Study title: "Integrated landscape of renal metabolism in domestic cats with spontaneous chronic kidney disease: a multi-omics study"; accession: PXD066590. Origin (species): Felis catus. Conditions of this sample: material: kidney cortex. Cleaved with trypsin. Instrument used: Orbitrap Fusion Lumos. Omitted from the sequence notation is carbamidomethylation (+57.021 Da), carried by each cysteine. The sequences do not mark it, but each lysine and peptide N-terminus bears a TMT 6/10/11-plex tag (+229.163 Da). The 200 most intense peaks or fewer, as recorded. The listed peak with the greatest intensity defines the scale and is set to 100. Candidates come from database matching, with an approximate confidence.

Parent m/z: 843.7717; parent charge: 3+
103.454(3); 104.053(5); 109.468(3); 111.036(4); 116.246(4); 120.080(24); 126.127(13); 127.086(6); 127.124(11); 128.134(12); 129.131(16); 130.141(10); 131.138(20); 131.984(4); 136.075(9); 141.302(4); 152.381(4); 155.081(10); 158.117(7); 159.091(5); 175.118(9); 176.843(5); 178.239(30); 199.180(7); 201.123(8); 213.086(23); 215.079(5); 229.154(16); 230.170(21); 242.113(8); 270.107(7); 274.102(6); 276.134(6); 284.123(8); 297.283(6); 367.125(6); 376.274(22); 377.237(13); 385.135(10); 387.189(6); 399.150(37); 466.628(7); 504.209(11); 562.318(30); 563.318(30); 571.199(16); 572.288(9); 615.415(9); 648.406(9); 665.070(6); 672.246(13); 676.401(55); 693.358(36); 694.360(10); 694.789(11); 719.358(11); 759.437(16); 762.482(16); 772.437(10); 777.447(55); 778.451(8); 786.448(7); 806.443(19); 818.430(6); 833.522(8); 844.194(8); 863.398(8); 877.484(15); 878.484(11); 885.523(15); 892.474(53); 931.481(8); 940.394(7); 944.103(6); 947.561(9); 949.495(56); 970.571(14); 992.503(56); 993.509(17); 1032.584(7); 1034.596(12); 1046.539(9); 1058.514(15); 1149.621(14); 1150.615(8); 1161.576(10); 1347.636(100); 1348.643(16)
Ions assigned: 175.118 y1+ | 615.415 y5+ | 762.482 y6+ | 833.522 y7+ | 947.561 y8+ | 1034.596 y9+ | 1149.621 y10+ | 562.318 b3+ | 693.358 b4+ | 806.443 b5+ | 877.484 b6+ | 992.503 b7+ | 778.451 a5+ | 242.113 internal PGS | 270.107 internal DPG | 284.123 internal ADP | 504.209 internal PGSFD | 104.053 M immonium | 120.080 F immonium | 230.170 tag ion | 126.127 reporter | 127.124 reporter | 128.134 reporter | 129.131 reporter | 130.141 reporter | 131.138 reporter | 694.360 b4+ 13C | 878.484 b6+ 13C | 993.509 b7+ 13C | 1150.615 y10+ 13C
Peptide: GFQMLADPGSFDSNAFTLLLR
Posterior probability: 0.98
Modifications: only the fixed ones; Elemental formula: C112[13C]4H178N27[15N]O33S; Theoretical neutral mass: 2528.2936 Da; Precursor mass error: -0.1 ppm; Protein match: COMM domain-containing protein 3 (NFE2L3, A0ABI7YEE0); Location: 146-166; Protein's organism: Felis catus